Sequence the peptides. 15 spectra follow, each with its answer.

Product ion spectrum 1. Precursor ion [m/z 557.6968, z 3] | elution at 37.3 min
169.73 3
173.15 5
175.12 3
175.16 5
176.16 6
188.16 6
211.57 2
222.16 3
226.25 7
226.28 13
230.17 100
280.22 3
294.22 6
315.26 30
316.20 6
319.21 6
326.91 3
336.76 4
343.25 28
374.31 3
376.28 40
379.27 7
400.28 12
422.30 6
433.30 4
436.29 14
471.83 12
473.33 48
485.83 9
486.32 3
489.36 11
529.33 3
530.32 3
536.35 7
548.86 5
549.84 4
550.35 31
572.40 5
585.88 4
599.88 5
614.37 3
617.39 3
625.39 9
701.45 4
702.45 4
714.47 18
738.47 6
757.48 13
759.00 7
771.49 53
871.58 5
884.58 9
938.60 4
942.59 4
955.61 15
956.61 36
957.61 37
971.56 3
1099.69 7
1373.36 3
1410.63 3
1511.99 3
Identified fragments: 376.28 (y1 +K(tmt)), 473.33 (y2 +P), 572.40 (y3 +V), 701.45 (y4 +E), 971.56 (y7 +GNV), 294.22 (b1++ +(tmt)-K(tmt)), 379.27 (b3++ +IG), 871.58 (b4 +N), 436.29 (b4++), 485.83 (b5++ +V), 1099.69 (b6 +E), 550.35 (b6++), 599.88 (b7++ +V), 230.17 (whole tag)
Potential peptides:
  (tmt)-K(tmt)IGNVEVPK(tmt): 99%

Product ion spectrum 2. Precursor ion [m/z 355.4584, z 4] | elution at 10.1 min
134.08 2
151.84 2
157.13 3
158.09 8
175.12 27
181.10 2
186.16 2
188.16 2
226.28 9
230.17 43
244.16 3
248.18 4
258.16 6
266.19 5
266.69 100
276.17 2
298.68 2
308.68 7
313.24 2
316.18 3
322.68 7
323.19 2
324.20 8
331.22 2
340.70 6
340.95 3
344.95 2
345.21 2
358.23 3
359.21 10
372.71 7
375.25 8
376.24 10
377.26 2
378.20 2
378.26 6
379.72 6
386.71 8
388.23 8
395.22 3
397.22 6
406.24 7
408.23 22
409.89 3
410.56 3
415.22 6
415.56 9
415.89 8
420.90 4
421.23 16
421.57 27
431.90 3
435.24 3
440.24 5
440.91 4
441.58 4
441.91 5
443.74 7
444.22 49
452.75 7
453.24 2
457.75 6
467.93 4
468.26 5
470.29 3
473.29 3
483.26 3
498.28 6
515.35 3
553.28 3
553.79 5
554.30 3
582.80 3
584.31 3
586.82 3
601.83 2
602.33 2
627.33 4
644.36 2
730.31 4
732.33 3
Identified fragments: 175.12 (y1 +R), 266.69 (y2++ +K(tmt)), 324.20 (y3++ +D), 388.23 (y4++ +Q), 452.75 (y5++ +E), 359.21 (b1 +(tmt)-E), 258.16 (b2++ +R), 644.36 (b3 +E), 322.68 (b3++), 386.71 (b4++ +Q), 444.22 (b5++ +D), 415.56 (b6+++ +K(tmt)), 158.09 (y1-NH3), 515.35 (y2-NH3), 379.72 (y4-NH3++), 443.74 (y5-H2O++), 498.28 (b2-NH3), 627.33 (b3-NH3), 378.20 (b4-NH3++), 331.22 (a1), 473.29 (internal DK(tmt)), 230.17 (whole tag)
Potential peptides:
  (tmt)-EREQDK(tmt)R: 99%

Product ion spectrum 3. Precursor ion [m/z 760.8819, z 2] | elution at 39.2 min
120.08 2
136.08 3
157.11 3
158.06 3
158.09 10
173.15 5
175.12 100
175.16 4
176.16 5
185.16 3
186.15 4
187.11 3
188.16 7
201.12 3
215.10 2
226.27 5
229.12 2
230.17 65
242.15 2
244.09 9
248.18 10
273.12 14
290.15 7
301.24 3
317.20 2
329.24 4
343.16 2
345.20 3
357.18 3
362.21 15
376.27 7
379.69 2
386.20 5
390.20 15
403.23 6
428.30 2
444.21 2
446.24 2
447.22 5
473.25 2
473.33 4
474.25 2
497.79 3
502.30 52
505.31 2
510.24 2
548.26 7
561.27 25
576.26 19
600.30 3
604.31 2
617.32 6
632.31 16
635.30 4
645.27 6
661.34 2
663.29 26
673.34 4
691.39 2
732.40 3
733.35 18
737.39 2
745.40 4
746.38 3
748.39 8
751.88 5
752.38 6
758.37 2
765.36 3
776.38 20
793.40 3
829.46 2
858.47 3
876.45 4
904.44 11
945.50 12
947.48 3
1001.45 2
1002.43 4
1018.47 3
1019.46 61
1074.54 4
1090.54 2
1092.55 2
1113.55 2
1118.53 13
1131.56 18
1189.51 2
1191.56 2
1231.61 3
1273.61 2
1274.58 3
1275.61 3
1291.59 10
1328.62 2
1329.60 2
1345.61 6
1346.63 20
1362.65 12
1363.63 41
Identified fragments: 175.12 (y1 +R), 290.15 (y2 +D), 403.23 (y3 +I), 502.30 (y4 +V), 617.32 (y5 +D), 858.47 (y7 +LQ), 945.50 (y8 +S), 473.25 (y8++), 1074.54 (y9 +E), 1131.56 (y10 +G), 390.20 (b1 +(tmt)-C(cam)), 447.22 (b2 +G), 576.26 (b3 +E), 663.29 (b4 +S), 776.38 (b5 +L), 904.44 (b6 +Q), 1019.46 (b7 +D), 1118.53 (b8 +V), 1231.61 (b9 +I), 157.11 (y1-H2O), 158.09 (y1-NH3), 273.12 (y2-NH3), 386.20 (y3-NH3), 600.30 (y5-NH3), 1113.55 (y10-H2O), 758.37 (b5-H2O), 1001.45 (b7-H2O), 1002.43 (b7-NH3), 1329.60 (b10-NH3), 362.21 (a1), 548.26 (a3), 635.30 (a4), 748.39 (a5), 876.45 (a6), 1090.54 (a8), 187.11 (internal DV-CO), 201.12 (internal SL), 215.10 (internal DV), 229.12 (internal ID), 242.15 (internal LQ), 244.09 (internal QD), 343.16 (internal QDV), 357.18 (internal LQD), 444.21 (internal SLQD), 230.17 (whole tag)
Potential peptides:
  (tmt)-C(cam)GESLQDVIDR: 99%

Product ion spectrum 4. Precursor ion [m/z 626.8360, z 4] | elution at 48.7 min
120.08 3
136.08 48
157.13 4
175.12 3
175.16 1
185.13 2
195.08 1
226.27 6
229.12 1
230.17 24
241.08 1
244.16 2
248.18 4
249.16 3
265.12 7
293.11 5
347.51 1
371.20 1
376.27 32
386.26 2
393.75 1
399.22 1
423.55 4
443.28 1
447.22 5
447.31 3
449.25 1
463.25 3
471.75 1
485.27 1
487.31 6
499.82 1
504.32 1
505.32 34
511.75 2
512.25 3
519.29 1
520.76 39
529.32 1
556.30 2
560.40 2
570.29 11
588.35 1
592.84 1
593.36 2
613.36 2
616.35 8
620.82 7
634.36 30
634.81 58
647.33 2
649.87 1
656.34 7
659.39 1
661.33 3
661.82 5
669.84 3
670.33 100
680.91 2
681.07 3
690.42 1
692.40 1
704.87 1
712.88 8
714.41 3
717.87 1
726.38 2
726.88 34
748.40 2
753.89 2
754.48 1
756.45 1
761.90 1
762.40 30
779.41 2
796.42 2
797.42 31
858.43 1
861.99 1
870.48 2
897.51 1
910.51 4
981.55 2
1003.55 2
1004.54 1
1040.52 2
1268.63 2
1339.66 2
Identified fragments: 376.27 (y1 +K(tmt)), 505.32 (y2 +E), 634.36 (y3 +E), 797.42 (y4 +Y), 399.22 (y4++), 910.51 (y5 +I), 981.55 (y6 +A), 463.25 (b5++), 1040.52 (b6 +D), 520.76 (b6++), 347.51 (b6+++), 570.29 (b7++ +V), 1268.63 (b8 +E), 634.81 (b8++), 423.55 (b8+++), 1339.66 (b9 +A), 670.33 (b9++), 447.22 (b9+++), 726.88 (b10++ +L), 762.40 (b11++ +A), 487.31 (y2-H2O), 244.16 (y2-H2O++), 616.35 (y3-H2O), 779.41 (b4-NH3), 511.75 (b6-H2O++), 512.25 (b6-NH3++), 661.33 (b9-H2O++), 661.82 (b9-NH3++), 717.87 (b10-H2O++), 753.89 (b11-NH3++), 157.13 (internal AL-CO), 185.13 (internal AL), 229.12 (internal VE), 265.12 (internal YE-CO), 293.11 (internal YE), 136.08 (imm Y), 230.17 (whole tag)
Potential peptides:
  (tmt)-RLC(cam)HEDVEALAAIYEEK(tmt): 99%

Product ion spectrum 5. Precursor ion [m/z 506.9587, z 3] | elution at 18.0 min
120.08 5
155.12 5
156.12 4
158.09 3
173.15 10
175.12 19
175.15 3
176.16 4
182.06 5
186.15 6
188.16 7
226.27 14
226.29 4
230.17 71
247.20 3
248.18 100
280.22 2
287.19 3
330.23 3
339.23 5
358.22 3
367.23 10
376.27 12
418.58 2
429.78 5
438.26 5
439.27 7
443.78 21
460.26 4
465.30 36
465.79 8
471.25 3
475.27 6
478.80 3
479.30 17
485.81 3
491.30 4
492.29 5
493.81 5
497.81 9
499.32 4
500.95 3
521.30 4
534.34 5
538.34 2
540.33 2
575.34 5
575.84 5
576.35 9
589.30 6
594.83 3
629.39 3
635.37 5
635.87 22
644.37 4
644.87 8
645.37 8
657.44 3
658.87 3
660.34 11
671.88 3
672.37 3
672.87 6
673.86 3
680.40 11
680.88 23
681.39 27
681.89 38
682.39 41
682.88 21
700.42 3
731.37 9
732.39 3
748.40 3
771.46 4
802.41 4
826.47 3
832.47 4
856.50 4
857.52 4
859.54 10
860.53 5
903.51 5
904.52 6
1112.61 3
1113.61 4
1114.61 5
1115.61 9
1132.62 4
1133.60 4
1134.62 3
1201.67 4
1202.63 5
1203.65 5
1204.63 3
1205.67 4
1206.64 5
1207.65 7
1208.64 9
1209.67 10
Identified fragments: 175.12 (y1 +R), 859.54 (y6), 465.79 (y7++ +A), 594.83 (y9++ +EE), 460.26 (b2 +(tmt)-TE), 589.30 (b3 +E), 660.34 (b4 +A), 731.37 (b5 +A), 802.41 (b6 +A), 672.87 (b9++ +ANK(tmt)), 158.09 (y1-NH3), 629.39 (y3-NH3), 700.42 (y4-NH3), 771.46 (y5-NH3), 521.30 (y8-H2O++), 500.95 (parent-H2O+++), 230.17 (whole tag)
Potential peptides:
  (tmt)-TEEAAAANK(tmt)R: 90%

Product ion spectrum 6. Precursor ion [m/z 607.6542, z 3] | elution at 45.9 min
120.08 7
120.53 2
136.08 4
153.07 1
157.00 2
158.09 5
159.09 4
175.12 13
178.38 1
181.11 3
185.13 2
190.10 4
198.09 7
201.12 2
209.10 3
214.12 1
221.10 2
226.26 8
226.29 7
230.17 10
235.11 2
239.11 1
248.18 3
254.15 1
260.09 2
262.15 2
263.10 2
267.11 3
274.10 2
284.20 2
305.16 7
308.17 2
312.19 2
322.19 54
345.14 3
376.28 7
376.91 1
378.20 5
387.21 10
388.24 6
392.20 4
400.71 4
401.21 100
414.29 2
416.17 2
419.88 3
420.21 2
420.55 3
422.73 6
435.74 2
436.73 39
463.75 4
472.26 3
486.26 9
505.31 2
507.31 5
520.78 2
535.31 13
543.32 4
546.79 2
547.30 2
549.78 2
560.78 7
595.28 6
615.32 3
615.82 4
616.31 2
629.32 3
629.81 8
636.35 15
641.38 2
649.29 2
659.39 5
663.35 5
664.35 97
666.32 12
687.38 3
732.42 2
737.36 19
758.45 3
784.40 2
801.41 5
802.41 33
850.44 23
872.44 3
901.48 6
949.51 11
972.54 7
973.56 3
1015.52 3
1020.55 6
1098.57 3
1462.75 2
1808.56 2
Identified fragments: 175.12 (y1 +R), 322.19 (y2 +F), 595.28 (y5 +GTD), 666.32 (y6 +A), 737.36 (y7 +A), 850.44 (y8 +L), 949.51 (y9 +V), 1020.55 (y10 +A), 388.24 (b2 +(tmt)-GT), 535.31 (b3 +F), 664.35 (b4 +E), 801.41 (b5 +H), 401.21 (b5++), 872.44 (b6 +A), 436.73 (b6++), 486.26 (b7++ +V), 158.09 (y1-NH3), 305.16 (y2-NH3), 649.29 (y6-NH3), 392.20 (b5-H2O++), 507.31 (a3), 636.35 (a4), 181.11 (internal HA-CO), 185.13 (internal LA), 209.10 (internal HA), 235.11 (internal DF-CO), 239.11 (internal EH-CO), 263.10 (internal DF), 267.11 (internal EH), 274.10 (internal GTD), 284.20 (internal AVL), 308.17 (internal HAV), 345.14 (internal AGTD), 120.08 (imm F), 230.17 (whole tag)
Potential peptides:
  (tmt)-GTFEHAVLAAGTDFR: 99%

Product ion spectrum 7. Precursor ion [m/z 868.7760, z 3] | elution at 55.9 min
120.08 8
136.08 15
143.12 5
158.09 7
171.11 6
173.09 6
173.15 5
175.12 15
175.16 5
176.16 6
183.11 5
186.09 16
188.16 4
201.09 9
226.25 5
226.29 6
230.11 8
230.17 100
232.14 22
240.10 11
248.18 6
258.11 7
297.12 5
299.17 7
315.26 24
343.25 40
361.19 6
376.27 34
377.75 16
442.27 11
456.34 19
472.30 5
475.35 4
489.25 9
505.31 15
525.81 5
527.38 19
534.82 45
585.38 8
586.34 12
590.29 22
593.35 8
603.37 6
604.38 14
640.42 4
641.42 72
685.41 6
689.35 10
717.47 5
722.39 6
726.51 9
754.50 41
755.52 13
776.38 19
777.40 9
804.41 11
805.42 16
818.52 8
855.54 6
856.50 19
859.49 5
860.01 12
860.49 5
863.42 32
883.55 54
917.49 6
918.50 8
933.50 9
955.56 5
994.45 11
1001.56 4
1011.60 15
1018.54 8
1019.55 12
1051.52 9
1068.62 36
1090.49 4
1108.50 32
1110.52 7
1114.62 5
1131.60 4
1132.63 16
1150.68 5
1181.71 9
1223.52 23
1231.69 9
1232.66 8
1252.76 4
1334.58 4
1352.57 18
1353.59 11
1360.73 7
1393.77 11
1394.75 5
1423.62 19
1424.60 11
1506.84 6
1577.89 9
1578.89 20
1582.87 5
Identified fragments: 175.12 (y1 +R), 232.14 (y2 +G), 361.19 (y3 +E), 489.25 (y4 +Q), 590.29 (y5 +T), 689.35 (y6 +V), 776.38 (y7 +S), 863.42 (y8 +S), 994.45 (y9 +M), 1108.50 (y11 +GG), 1223.52 (y12 +D), 1352.57 (y13 +E), 1423.62 (y14 +A), 343.25 (b1 +(tmt)-I), 456.34 (b2 +L), 527.38 (b3 +A), 641.42 (b4 +N), 754.50 (b5 +L), 883.55 (b6 +E), 1011.60 (b7 +Q), 1068.62 (b8 +G), 1181.71 (b9 +L), 1252.76 (b10 +A), 158.09 (y1-NH3), 1090.49 (y11-H2O), 1334.58 (y13-H2O), 315.26 (a1), 726.51 (a5), 143.12 (internal GL-CO), 171.11 (internal GL), 173.09 (internal AE-CO), 186.09 (internal AN), 201.09 (internal AE), 230.11 (internal TQ), 240.10 (internal EQ-H2O), 258.11 (internal EQ), 299.17 (internal LAN), 230.17 (whole tag)
Potential peptides:
  (tmt)-ILANLEQGLAEDGGMSSVTQEGR: 99%

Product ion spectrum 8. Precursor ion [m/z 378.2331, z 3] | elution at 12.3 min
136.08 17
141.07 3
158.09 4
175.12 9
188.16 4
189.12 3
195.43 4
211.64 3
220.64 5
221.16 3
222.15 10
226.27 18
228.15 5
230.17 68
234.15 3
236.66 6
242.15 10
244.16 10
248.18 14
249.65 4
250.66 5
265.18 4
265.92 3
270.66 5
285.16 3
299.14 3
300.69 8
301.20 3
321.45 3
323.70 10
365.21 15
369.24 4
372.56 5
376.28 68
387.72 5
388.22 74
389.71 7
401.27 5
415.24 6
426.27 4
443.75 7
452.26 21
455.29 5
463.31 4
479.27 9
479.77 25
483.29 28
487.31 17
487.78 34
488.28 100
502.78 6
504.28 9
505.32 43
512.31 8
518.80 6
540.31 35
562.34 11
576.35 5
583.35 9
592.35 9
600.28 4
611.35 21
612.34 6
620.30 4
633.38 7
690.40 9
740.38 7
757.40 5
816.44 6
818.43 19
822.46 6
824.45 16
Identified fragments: 376.28 (y1 +K(tmt)), 505.32 (y2 +E), 576.35 (y3 +A), 633.38 (y4 +G), 690.40 (y5 +G), 222.15 (b2++ +(tmt)-GR), 250.66 (b3++ +G), 757.40 (b6 +GAE), 487.31 (y2-H2O), 244.16 (y2-H2O++), 415.24 (y6-NH3++), 426.27 (b2-NH3), 483.29 (b3-NH3), 242.15 (b3-NH3++), 540.31 (b4-NH3), 270.66 (b4-NH3++), 611.35 (b5-NH3), 740.38 (b6-NH3), 372.56 (parent-NH3+++), 230.17 (whole tag)
Potential peptides:
  (tmt)-GRGGAEK(tmt): 98%

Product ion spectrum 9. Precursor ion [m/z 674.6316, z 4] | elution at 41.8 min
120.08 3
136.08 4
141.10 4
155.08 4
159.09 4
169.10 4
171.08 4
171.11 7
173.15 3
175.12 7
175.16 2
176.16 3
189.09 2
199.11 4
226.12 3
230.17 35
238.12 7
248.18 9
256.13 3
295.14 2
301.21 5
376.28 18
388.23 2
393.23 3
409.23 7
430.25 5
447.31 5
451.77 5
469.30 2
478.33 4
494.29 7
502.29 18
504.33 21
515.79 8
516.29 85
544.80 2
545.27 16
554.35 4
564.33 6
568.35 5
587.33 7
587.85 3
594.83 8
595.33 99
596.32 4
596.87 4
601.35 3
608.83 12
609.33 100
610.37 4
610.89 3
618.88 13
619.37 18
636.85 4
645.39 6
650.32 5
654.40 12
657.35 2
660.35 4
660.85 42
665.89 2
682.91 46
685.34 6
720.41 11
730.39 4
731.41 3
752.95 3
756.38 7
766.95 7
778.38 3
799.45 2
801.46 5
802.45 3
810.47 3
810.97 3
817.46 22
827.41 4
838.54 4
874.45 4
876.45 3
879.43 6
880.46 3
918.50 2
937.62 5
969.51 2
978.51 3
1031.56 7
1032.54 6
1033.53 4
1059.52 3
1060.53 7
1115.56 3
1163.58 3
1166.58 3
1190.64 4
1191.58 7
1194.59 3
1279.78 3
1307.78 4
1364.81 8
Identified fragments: 376.28 (y1 +K(tmt)), 447.31 (y2 +A), 504.33 (y3 +G), 619.37 (y4 +D), 720.41 (y5 +T), 817.46 (y6 +P), 409.23 (y6++), 918.50 (y7 +T), 838.54 (b5), 469.30 (b6++ +V), 568.35 (b8++ +PT), 618.88 (b9++ +T), 1307.78 (b10 +A), 654.40 (b10++), 1364.81 (b11 +G), 682.91 (b11++), 766.95 (b13++ +PA), 810.47 (b14++ +S), 601.35 (y4-H2O), 799.45 (y6-H2O), 657.35 (y12-H2O++), 610.37 (b9-NH3++), 645.39 (b10-H2O++), 801.46 (b14-H2O++), 1279.78 (a10), 226.12 (internal AGP), 238.12 (internal PAS-H2O), 256.13 (internal PAS), 230.17 (whole tag), 810.97 (b14++ 13C)
Potential peptides:
  (tmt)-IRPLEVPTTAGPASASTPTDGAK(tmt): 99%

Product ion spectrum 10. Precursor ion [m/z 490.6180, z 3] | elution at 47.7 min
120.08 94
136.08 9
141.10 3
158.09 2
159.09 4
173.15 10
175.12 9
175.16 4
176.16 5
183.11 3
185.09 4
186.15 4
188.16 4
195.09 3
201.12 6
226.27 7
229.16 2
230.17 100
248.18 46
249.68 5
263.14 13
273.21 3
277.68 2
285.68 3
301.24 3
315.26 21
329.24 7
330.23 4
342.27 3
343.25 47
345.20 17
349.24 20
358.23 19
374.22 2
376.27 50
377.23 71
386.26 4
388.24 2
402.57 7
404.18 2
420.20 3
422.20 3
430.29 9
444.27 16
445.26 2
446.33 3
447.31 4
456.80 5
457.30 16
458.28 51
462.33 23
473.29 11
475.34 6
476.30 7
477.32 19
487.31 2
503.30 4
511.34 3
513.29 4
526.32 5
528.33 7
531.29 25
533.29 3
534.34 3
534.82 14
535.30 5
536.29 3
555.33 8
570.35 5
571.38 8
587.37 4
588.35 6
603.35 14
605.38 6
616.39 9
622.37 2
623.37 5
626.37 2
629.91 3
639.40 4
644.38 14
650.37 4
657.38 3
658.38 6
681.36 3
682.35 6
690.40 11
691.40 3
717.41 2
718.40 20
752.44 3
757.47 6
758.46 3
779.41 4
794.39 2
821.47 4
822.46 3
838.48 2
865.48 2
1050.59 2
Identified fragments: 376.27 (y1 +K(tmt)), 477.32 (y2 +T), 605.38 (y3 +Q), 752.44 (y4 +F), 345.20 (b1 +(tmt)-D), 458.28 (b2 +I), 555.33 (b3 +P), 718.40 (b4 +Y), 587.37 (y3-H2O), 430.29 (a2), 690.40 (a4), 120.08 (imm F), 136.08 (imm Y), 230.17 (whole tag)
Potential peptides:
  (tmt)-DIPYFQTK(tmt): 99%

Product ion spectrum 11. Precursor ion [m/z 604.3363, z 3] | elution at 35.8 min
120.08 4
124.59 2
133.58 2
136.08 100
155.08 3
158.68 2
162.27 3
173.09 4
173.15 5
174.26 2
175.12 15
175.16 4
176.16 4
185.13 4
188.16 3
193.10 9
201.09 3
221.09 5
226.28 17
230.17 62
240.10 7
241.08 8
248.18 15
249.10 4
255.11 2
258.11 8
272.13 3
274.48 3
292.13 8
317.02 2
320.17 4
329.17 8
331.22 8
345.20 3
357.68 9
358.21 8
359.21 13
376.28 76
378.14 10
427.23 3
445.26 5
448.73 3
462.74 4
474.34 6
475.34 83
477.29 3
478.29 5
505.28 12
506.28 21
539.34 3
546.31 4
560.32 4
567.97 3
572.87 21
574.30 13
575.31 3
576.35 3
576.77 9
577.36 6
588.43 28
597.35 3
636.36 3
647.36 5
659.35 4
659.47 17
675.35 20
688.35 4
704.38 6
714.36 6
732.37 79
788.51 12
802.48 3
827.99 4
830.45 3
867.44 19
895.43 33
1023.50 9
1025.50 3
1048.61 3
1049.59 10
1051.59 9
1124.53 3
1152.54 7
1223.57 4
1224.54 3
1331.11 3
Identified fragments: 376.28 (y1 +K(tmt)), 475.34 (y2 +V), 588.43 (y3 +I), 659.47 (y4 +A), 788.51 (y5 +E), 331.22 (b1 +(tmt)-T), 445.26 (b2 +N), 574.30 (b3 +E), 675.35 (b4 +T), 732.37 (b5 +G), 895.43 (b6 +Y), 1023.50 (b7 +Q), 1152.54 (b8 +E), 1223.57 (b9 +A), 560.32 (y8-NH3++), 714.36 (b5-H2O), 546.31 (a3), 704.38 (a5), 867.44 (a6), 173.09 (internal EA-CO), 185.13 (internal AI), 193.10 (internal GY-CO), 201.09 (internal EA), 221.09 (internal GY), 240.10 (internal QE-H2O), 258.11 (internal QE), 292.13 (internal YQ), 136.08 (imm Y), 230.17 (whole tag)
Potential peptides:
  (tmt)-TNETGYQEAIVK(tmt): 99%

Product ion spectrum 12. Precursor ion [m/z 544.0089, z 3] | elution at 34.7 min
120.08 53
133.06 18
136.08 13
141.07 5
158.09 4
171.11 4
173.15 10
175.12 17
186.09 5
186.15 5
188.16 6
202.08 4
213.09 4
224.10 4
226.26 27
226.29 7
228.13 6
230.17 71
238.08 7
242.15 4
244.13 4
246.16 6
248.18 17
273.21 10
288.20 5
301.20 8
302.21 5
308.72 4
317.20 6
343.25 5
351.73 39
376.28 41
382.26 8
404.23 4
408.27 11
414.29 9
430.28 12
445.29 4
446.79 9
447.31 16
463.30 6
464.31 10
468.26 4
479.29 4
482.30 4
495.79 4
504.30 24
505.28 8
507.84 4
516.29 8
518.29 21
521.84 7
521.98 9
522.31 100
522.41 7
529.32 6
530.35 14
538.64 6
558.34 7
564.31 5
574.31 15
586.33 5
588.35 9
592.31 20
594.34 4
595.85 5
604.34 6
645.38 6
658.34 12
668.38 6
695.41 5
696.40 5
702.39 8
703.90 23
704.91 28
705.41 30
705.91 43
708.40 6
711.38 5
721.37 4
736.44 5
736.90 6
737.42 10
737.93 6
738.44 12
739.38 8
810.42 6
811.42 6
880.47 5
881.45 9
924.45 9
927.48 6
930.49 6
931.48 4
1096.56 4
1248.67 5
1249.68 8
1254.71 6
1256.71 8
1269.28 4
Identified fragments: 376.28 (y1 +K(tmt)), 246.16 (y2++ +D), 588.35 (y3 +P), 702.39 (y4 +N), 351.73 (b2++ +(tmt)-K(tmt)D), 408.27 (b3++ +I), 521.84 (b5++ +IN), 230.17 (whole tag)
Potential peptides:
  (tmt)-K(tmt)DIINPDK(tmt): 90%

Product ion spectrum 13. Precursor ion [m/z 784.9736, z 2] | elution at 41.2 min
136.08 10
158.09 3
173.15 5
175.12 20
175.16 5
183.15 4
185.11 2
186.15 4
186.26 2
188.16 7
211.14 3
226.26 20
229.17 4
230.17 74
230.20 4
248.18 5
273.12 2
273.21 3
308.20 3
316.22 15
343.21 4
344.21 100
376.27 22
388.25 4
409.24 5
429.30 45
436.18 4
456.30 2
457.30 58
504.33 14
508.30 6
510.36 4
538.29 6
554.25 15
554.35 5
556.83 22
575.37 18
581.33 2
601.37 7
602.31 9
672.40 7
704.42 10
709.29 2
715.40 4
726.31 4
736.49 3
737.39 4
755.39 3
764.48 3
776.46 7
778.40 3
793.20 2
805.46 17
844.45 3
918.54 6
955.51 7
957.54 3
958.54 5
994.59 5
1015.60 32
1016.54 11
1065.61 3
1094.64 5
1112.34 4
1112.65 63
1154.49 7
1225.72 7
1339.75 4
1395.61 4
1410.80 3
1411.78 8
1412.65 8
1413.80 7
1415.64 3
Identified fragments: 376.27 (y1 +K(tmt)), 504.33 (y2 +Q), 575.37 (y3 +A), 704.42 (y4 +E), 805.46 (y5 +T), 918.54 (y6 +L), 1015.60 (y7 +P), 508.30 (y7++), 1112.65 (y8 +P), 556.83 (y8++), 1225.72 (y9 +L), 344.21 (b1 +(tmt)-N), 457.30 (b2 +L), 554.35 (b3 +P), 764.48 (b5 +PL), 994.59 (b7 +TE), 1065.61 (b8 +A), 1094.64 (y8-H2O), 316.22 (a1), 429.30 (a2), 736.49 (a5), 776.46 (parent-NH3++), 183.15 (internal LP-CO), 211.14 (internal LP), 308.20 (internal LPP), 409.24 (internal PPLT), 538.29 (internal PPLTE), 230.17 (whole tag)
Potential peptides:
  (tmt)-NLPPLTEAQK(tmt): 99%

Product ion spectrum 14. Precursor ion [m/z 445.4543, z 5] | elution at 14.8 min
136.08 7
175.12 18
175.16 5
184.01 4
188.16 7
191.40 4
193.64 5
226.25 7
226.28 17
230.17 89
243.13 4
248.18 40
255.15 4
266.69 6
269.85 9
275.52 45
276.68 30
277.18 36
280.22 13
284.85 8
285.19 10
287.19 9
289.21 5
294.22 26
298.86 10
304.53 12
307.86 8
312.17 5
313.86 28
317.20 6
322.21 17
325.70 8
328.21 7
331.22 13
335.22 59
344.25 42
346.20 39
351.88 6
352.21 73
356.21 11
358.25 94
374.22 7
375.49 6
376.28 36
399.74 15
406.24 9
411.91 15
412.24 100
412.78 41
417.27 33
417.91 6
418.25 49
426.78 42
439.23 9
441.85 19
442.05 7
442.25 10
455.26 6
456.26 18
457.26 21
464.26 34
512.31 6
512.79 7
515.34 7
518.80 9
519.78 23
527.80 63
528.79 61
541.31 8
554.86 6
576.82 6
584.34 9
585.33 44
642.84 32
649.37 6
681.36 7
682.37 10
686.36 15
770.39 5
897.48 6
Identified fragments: 376.28 (y1 +K(tmt)), 266.69 (y2++ +R), 335.22 (y3++ +H), 399.74 (y4++ +E), 464.26 (y5++ +E), 528.79 (y6++ +E), 585.33 (y7++ +L), 642.84 (y8++ +D), 686.36 (y9++ +S), 294.22 (b1++ +(tmt)-K(tmt)), 358.25 (b2++ +Q), 426.78 (b3++ +H), 284.85 (b3+++), 313.86 (b4+++ +S), 527.80 (b5++ +D), 352.21 (b5+++), 455.26 (y5-H2O++), 519.78 (y6-H2O++), 576.82 (y7-NH3++), 518.80 (b5-H2O++), 441.85 (parent-H2O^5), 442.05 (parent-NH3^5), 243.13 (internal LE), 230.17 (whole tag)
Potential peptides:
  (tmt)-K(tmt)QHSDLEEEHRK(tmt): 99%

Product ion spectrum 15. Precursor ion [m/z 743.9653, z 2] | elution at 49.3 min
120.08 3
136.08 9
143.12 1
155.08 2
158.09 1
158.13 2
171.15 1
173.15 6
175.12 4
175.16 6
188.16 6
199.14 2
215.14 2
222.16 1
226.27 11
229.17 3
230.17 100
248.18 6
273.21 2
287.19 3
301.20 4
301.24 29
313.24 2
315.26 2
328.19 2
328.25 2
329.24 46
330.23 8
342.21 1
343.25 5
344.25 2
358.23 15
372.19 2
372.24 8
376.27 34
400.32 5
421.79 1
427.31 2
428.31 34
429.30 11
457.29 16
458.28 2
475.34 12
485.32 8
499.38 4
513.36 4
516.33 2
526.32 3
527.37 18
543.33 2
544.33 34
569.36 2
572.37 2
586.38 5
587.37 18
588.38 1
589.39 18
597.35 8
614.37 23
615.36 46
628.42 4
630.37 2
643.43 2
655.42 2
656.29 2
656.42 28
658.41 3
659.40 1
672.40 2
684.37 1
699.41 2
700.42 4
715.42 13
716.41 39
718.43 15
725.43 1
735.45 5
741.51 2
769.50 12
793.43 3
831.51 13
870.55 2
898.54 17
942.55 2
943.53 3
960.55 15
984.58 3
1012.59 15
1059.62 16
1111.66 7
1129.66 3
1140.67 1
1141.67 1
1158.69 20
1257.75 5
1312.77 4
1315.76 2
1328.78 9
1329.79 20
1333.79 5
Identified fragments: 376.27 (y1 +K(tmt)), 475.34 (y2 +V), 589.39 (y3 +N), 718.43 (y4 +E), 831.51 (y5 +L), 960.55 (y6 +E), 1059.62 (y7 +V), 1158.69 (y8 +V), 329.24 (b1 +(tmt)-V), 428.31 (b2 +V), 527.37 (b3 +V), 656.42 (b4 +E), 769.50 (b5 +L), 898.54 (b6 +E), 1012.59 (b7 +N), 1111.66 (b8 +V), 700.42 (y4-H2O), 943.53 (y6-NH3), 1141.67 (y8-NH3), 301.24 (a1), 499.38 (a3), 628.42 (a4), 870.55 (a6), 735.45 (parent-NH3++), 171.15 (internal VV-CO), 199.14 (internal VV), 328.19 (internal VVE), 230.17 (whole tag)
Potential peptides:
  (tmt)-VVVELENVK(tmt): 99%

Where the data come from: Species: Homo sapiens. Conditions of this sample: strain: SaOS-2; material: osteosarcoma cells; tmt mix: MST4 overexpression and empty vector control, three replicates each. Digestion of the proteins employed trypsin. Instrument = Orbitrap Fusion; fragmentation = HCD.